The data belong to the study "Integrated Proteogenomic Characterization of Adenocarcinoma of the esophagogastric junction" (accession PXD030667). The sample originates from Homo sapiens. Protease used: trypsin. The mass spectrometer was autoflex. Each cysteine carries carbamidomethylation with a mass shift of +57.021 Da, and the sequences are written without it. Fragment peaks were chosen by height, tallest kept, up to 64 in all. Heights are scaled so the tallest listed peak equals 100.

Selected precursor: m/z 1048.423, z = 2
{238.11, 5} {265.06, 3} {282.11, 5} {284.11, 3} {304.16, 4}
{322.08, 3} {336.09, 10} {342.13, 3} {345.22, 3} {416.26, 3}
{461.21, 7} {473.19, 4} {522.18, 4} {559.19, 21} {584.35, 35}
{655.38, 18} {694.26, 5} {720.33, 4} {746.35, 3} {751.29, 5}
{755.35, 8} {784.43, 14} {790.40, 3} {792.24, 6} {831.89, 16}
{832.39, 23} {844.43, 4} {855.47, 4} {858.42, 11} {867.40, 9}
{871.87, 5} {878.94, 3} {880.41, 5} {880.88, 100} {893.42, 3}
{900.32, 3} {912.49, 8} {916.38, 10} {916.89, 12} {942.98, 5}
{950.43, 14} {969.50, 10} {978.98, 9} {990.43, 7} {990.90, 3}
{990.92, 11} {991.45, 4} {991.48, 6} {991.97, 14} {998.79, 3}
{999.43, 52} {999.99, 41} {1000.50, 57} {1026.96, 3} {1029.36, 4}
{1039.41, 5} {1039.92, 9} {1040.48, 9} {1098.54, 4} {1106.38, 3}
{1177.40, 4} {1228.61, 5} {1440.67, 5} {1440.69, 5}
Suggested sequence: S[Phospho]PAPGS[Phospho]PDEEGGAEAPAAGIR
Certainty: 99%
Modifications: phosphorylation on S1 and phosphorylation on S6 | Elemental formula: C80H128N24O38P2 | Calculated monoisotopic mass: 2094.8297 Da | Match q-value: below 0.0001 | From protein: Synemin (SYNM, O15061) | Residues: 1044-1064
Ion assignments:
{238.11, 5}(b3-H3PO4) {265.06, 3}(b2) {282.11, 5}(?) {284.11, 3}(?) {304.16, 4}(?)
{322.08, 3}(?) {336.09, 10}(b3) {342.13, 3}(?) {345.22, 3}(y3) {416.26, 3}(y4)
{461.21, 7}(?) {473.19, 4}(?) {522.18, 4}(?) {559.19, 21}(b6-H3PO4) {584.35, 35}(y6)
{655.38, 18}(y7) {694.26, 5}(?) {720.33, 4}(y15^2+) {746.35, 3}(?) {751.29, 5}(?)
{755.35, 8}(?) {784.43, 14}(y8) {790.40, 3}(?) {792.24, 6}(?) {831.89, 16}(y18-H3PO4^2+)
{832.39, 23}(y18-H3PO4^2+ 13C) {844.43, 4}(?) {855.47, 4}(y9) {858.42, 11}(?) {867.40, 9}(y19-H3PO4^2+)
{871.87, 5}(y18-H2O^2+) {878.94, 3}(?) {880.41, 5}(?) {880.88, 100}(y18^2+) {893.42, 3}(?)
{900.32, 3}(b9-H3PO4) {912.49, 8}(y10) {916.38, 10}(y19^2+) {916.89, 12}(y19^2+ 13C) {942.98, 5}(?)
{950.43, 14}(?) {969.50, 10}(y11) {978.98, 9}(?) {990.43, 7}(?) {990.90, 3}(?)
{990.92, 11}(?) {991.45, 4}(?) {991.48, 6}(?) {991.97, 14}(?) {998.79, 3}(?)
{999.43, 52}(parent-H3PO4^2+) {999.99, 41}(?) {1000.50, 57}(?) {1026.96, 3}(?) {1029.36, 4}(b10-H3PO4)
{1039.41, 5}(parent-H2O^2+) {1039.92, 9}(parent-NH3^2+) {1040.48, 9}(?) {1098.54, 4}(y12) {1106.38, 3}(?)
{1177.40, 4}(?) {1228.61, 5}(?) {1440.67, 5}(?) {1440.69, 5}(?)